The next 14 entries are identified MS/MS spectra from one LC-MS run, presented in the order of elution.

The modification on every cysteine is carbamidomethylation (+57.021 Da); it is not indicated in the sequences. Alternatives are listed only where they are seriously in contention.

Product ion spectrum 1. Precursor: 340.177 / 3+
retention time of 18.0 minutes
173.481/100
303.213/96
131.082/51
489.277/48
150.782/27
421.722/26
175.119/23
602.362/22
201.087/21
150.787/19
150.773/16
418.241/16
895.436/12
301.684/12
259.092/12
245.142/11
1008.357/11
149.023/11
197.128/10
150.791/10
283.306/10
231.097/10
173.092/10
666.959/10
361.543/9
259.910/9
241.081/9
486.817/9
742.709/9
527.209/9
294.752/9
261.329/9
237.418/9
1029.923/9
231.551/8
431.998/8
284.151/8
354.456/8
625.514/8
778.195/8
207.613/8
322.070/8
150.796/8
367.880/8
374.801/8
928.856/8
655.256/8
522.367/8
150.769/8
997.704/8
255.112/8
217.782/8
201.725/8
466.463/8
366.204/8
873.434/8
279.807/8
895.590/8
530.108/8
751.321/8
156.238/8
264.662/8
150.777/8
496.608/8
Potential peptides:
  SAEEIADKR (near certain)
Peak assignments:
ion	m/z
a2	131.082
y1	175.119
y4^2+	245.142
y5^2+	301.684
y2	303.213
y6^2+	366.204
y3	418.241
y7-18^2+	421.722
y4	489.277
y5	602.362

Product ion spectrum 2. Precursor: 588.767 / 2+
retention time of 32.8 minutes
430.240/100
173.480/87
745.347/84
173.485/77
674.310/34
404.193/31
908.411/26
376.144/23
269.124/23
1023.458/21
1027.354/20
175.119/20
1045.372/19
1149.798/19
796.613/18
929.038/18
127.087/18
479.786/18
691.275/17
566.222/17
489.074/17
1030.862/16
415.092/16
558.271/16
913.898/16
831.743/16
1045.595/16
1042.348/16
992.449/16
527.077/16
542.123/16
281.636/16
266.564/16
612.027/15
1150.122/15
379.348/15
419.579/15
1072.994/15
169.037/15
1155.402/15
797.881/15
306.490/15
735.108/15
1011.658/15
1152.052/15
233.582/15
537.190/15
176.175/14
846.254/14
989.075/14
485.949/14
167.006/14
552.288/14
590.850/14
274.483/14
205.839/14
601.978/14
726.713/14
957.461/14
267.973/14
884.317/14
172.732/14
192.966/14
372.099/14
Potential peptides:
  GPNYAEDPTGR (near certain)
Peak assignments:
ion	m/z
a2	127.087
y1	175.119
b3	269.124
y4	430.240
y6	674.310
y7	745.347
y8	908.411

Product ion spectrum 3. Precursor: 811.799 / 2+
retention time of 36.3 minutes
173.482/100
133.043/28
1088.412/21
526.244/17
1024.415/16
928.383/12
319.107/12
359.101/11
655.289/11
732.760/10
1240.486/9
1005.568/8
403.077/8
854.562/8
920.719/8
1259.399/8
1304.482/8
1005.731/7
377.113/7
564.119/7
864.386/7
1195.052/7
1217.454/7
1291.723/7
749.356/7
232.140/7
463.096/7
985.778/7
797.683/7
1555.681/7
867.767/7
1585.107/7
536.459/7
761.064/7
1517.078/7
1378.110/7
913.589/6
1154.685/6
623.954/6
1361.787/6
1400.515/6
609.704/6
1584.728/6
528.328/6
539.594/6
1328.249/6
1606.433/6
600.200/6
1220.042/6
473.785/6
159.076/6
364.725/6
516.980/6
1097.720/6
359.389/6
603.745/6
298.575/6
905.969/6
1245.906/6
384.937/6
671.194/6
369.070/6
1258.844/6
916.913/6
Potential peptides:
  SACSECDGTEFM[Oxidation]GR (near certain)
Peak assignments:
ion	m/z
C(cam) immonium	133.043
b2	159.076
y2	232.140
b3	319.107
y4	526.244
y5	655.289
y12^2+	732.760
y7-64	749.356
y8-64	864.386
y8	928.383
y9-64	1024.415
y9	1088.412
y10	1217.454
y11-64	1240.486
y11	1304.482
y12-64	1400.515

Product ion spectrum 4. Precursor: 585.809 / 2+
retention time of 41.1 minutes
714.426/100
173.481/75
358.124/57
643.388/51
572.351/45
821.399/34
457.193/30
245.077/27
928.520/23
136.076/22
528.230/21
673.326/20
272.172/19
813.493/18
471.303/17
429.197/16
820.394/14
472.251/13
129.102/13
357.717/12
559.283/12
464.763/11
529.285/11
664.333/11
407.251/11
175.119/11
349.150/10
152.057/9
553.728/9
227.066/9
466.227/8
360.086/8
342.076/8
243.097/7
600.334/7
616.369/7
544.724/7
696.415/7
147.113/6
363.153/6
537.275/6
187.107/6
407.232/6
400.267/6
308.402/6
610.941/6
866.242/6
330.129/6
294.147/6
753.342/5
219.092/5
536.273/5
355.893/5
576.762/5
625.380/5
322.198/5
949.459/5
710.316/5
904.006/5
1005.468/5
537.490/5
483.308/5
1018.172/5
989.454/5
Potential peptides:
  [Acetyl]-AEDVAATAKPR (near certain)
Peak assignments:
ion	m/z
y1	175.119
internal ED-18	227.066
b2	243.097
internal ED	245.077
y2	272.172
y6^2+	322.198
a3	330.129
y7^2+	357.717
b3	358.124
y3	400.267
y8^2+	407.251
a4	429.197
b4	457.193
y9^2+	464.763
y4	471.303
b5	528.230
y10^2+	529.285
y5	572.351
y6-18	625.380
y6	643.388
y7-18	696.415
y7	714.426
b8-18	753.342
y8	813.493
y9	928.520
Probable co-eluting peptide: YGQFNSPAER, charge 2, m/z 584.77; its peaks: b3 349.150, y4 472.251, y5 559.283, y6 673.326, y7 820.394, y9 1005.468

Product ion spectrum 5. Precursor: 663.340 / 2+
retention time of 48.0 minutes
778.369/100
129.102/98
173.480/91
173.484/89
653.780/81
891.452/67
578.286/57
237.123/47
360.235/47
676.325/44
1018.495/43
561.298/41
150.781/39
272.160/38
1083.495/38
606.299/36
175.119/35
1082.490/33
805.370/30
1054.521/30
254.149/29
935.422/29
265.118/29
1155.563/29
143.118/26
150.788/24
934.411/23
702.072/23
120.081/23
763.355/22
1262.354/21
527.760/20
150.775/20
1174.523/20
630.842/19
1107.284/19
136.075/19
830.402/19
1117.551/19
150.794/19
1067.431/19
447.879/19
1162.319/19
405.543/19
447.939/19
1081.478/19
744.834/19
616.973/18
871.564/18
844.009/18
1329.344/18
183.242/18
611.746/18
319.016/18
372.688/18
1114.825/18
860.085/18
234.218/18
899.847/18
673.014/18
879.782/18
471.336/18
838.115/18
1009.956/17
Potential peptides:
  GLTYLDSTDGRK (very likely)
Peak assignments:
ion	m/z
y1-18	129.102
Y immonium	136.075
a2	143.118
b3-18	254.149
b3	272.160
y3	360.235
y9^2+	527.760
y10^2+	578.286
y7	778.369
y8	891.452
y9	1054.521
y10	1155.563

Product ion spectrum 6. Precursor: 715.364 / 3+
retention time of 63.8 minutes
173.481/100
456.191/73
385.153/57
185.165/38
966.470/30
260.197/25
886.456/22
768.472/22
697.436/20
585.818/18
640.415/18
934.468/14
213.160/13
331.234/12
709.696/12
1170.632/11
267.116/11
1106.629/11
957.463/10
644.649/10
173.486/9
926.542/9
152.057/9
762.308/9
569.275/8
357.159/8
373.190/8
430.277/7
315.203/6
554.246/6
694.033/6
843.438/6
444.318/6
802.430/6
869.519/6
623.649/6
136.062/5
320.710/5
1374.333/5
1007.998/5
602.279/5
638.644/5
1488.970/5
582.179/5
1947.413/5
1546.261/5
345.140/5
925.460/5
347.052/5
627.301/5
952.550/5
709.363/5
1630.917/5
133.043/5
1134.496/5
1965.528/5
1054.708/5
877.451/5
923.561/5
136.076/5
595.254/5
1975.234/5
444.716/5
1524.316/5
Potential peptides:
  IVCSQEKEPM[Oxidation]GTAGPLALAR (very likely)
Peak assignments:
ion	m/z
C(cam) immonium	133.043
a2	185.165
b2	213.160
y6^2+	320.710
internal SQE	345.140
b3	373.190
y4	430.277
y12^2+	585.818
y6	640.415
y18^3+	644.649
precursor-64^3+	694.033
y7	697.436
precursor-18^3+	709.363
precursor-17^3+	709.696
y8	768.472
y9	869.519
y17-18^2+	877.451
y17^2+	886.456
y10	926.542
y18-64^2+	934.468
y18-18^2+	957.463
y18^2+	966.470
y12-64	1106.629
y12	1170.632

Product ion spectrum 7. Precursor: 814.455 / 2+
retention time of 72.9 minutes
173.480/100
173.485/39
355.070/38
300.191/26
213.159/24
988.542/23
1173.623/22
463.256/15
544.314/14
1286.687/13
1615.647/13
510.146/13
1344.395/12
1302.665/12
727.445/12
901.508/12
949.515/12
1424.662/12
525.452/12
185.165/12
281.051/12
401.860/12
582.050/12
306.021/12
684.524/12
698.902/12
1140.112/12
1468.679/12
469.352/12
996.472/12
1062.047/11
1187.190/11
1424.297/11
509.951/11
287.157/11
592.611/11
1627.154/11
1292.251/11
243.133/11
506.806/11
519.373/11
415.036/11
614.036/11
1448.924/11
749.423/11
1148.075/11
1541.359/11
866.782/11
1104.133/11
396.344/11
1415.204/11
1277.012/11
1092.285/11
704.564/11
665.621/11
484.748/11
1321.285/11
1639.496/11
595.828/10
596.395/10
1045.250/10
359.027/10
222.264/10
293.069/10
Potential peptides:
  LVLEGQSSPVSSAVVR (very likely)
Peak assignments:
ion	m/z
a2	185.165
b2	213.159
y9	901.508
y10	988.542
y12	1173.623
y13	1302.665

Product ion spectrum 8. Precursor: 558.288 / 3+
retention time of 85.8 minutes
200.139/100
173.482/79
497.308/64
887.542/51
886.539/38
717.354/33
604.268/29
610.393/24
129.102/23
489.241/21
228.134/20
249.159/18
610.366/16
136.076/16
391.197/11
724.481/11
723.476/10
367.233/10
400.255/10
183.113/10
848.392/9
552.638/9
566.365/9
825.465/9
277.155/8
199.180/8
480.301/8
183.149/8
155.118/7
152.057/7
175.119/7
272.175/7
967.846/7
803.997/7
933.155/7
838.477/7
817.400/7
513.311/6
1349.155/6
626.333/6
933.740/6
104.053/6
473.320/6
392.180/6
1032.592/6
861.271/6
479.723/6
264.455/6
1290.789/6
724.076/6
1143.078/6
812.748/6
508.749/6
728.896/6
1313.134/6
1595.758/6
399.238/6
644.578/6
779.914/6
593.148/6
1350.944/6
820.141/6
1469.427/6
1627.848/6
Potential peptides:
  AKPIGVMQMLDQGER (near certain)
Peak assignments:
ion	m/z
M immonium	104.053
y1	175.119
b2-17	183.113
b2	200.139
internal PIGV	367.233
y8-18^2+	479.723
y4	489.241
b6	566.365
y5	604.268
internal PIGVMQ	626.333
y6	717.354
b8	825.465
y7	848.392
Probable co-eluting peptide: NIYILPPGVK, charge 2, m/z 557.34; its peaks: b2 228.134, b3 391.197, y4 400.255, y5 497.308, y6 610.393, y7 723.476, y8 886.539

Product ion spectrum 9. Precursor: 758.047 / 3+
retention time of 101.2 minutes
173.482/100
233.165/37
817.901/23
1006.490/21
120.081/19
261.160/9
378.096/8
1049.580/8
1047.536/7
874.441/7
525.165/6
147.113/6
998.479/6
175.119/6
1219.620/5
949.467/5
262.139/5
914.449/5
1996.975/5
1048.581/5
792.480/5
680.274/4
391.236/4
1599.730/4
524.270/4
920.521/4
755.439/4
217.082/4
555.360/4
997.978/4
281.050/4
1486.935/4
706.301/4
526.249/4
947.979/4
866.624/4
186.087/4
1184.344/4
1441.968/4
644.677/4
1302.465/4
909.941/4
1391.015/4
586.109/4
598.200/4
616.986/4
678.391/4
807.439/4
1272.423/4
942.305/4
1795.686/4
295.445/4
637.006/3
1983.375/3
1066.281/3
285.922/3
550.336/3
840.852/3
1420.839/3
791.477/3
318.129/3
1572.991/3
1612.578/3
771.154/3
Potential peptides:
  FINADNQHLATPEALDFIDK (very likely)
Peak assignments:
ion	m/z
F immonium	120.081
y1	147.113
a2	233.165
b2	261.160
y2	262.139
y9^2+	524.270
internal PEALD	526.249
y18-17^2+	997.978
y18-17^2+ iso1	998.479
y18^2+	1006.490
y9	1047.536
y11	1219.620

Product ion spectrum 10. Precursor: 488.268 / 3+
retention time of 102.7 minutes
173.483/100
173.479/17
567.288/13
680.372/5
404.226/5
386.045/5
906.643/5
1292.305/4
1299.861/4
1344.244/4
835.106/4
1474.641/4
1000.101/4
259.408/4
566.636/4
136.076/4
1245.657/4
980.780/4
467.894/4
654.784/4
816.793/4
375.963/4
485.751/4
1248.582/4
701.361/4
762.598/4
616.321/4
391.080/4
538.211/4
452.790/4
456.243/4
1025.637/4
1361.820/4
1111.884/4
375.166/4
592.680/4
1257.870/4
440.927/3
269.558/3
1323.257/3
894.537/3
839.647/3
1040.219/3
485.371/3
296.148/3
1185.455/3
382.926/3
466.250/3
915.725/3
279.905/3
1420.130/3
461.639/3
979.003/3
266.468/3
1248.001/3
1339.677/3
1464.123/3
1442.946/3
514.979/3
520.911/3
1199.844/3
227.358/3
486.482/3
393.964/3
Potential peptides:
  EVAGLVDVLYQTR (very likely)
Peak assignments:
ion	m/z
Y immonium	136.076
y3	404.226
y4	567.288
y5	680.372

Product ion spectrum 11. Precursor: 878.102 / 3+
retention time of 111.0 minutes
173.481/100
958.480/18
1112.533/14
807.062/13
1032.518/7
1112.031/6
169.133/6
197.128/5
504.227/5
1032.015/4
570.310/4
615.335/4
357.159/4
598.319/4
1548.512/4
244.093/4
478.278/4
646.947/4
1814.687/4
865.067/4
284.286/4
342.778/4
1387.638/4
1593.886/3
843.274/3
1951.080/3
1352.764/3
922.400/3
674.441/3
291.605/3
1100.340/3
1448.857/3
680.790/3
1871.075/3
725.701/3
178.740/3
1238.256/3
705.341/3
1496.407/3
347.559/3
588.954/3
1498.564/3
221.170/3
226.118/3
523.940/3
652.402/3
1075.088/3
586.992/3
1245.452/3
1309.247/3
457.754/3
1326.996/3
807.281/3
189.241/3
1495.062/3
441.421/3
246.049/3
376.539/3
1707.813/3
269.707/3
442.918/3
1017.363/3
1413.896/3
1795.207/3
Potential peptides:
  GGVPVCFPQFSNFGPLGQQHGFVR (very likely)
Peak assignments:
ion	m/z
y4	478.278
y11^2+	598.319
y5	615.335
y21^3+	807.062
y17^2+	958.480
y18^2+	1032.015
y18^2+ iso1	1032.518
y19^2+	1112.031
y19^2+ iso1	1112.533

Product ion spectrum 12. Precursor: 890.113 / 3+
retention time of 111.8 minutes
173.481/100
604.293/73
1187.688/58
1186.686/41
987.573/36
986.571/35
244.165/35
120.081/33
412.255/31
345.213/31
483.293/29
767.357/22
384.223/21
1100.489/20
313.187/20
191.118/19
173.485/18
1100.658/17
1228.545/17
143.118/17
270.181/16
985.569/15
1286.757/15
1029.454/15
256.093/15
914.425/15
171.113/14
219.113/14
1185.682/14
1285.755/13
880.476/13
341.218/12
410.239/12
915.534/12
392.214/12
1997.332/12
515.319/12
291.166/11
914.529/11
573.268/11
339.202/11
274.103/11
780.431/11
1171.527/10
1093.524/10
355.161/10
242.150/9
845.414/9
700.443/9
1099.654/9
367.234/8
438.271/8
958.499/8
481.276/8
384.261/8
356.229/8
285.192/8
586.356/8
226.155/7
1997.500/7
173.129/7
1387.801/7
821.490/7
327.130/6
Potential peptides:
  AVVAAAPAGLASSFNLGAADFYPDTSGK (near certain)
Peak assignments:
ion	m/z
F immonium	120.081
a2	143.118
b2	171.113
internal VAA	242.150
b3	270.181
y3	291.166
internal VAAA	313.187
internal PAGL	339.202
b4	341.218
a5	384.261
y4	392.214
internal PAGLA	410.239
b5	412.255
b6	483.293
y6	604.293
y7	767.357
b10	821.490
y8	914.425
y9	1029.454
y22^2+	1093.524
y10	1100.489
y11	1171.527
y12	1228.545

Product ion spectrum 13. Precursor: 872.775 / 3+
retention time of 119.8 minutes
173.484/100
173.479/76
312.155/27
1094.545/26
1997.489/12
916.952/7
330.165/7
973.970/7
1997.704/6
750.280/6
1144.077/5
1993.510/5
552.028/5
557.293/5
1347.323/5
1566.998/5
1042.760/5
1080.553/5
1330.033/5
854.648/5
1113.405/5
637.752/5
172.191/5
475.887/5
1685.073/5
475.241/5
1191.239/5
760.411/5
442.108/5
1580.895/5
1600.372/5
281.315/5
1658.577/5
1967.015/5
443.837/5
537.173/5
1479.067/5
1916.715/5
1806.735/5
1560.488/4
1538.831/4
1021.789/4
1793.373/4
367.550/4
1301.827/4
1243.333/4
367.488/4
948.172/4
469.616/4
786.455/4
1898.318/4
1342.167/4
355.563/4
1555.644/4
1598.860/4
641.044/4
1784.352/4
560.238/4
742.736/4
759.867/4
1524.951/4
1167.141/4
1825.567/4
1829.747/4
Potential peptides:
  DTLVGAINTQLMQAGDEVVSVYHR (very likely)
Peak assignments:
ion	m/z
b3-18	312.155
b3	330.165
y3	475.241
b6	557.293
y6	760.411
y16^2+	916.952
y17^2+	973.970
y20^2+	1094.545
y21^2+	1144.077

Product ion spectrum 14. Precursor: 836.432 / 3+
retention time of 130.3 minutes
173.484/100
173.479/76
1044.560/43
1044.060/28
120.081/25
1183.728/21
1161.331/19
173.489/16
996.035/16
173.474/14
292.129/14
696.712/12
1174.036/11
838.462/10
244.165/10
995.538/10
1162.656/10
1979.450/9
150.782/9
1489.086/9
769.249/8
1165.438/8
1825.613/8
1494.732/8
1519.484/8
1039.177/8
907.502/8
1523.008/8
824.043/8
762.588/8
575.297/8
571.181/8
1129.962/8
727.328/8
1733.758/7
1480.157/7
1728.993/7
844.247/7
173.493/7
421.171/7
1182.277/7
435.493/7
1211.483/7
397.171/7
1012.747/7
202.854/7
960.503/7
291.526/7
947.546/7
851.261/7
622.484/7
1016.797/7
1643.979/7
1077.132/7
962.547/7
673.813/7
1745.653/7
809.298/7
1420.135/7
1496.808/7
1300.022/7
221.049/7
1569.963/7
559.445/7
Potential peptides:
  SGFEPSEVEANVVAALAAAAEHIPK (very likely)
Peak assignments:
ion	m/z
F immonium	120.081
y2	244.165
b3	292.129
b4	421.171
y9	907.502
y20^2+	995.538
y20^2+ iso1	996.035
y21^2+	1044.060
y21^2+ iso1	1044.560
y12	1162.656

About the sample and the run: The material is from Chlamydomonas reinhardtii. Protease used: trypsin. Peptides were fragmented with HCD and the spectra were recorded on Orbitrap Fusion.